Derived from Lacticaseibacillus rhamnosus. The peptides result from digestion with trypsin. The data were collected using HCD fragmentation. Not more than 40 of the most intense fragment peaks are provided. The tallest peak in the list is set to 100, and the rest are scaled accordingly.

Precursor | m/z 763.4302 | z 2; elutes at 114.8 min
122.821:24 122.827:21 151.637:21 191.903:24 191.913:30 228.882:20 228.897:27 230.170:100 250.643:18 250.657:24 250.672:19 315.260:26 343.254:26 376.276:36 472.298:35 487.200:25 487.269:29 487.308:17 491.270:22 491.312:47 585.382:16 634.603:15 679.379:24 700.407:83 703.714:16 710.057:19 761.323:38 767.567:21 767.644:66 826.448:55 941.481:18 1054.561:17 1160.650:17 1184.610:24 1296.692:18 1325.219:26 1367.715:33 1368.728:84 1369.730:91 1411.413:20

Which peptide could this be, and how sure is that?
[+229.1629]-IEIDFSSEK[+229.1629] (prob. 0.99)

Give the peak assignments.
230.170  cleaved tag
700.407  b4
826.448  y5
376.276  y1
472.298  b2
315.260  a1
343.254  b1
679.379  y4
941.481  y6
487.308  y2-H2O
1054.561  y7
585.382  b3

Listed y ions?
y1, y4, y5, y6 and y7.

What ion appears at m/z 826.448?
At m/z 826.448: y5, corresponding to the last 5 residues (FSSEK), charge 1+.

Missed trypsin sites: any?
No.

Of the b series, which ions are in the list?
b1, b2, b3 and b4.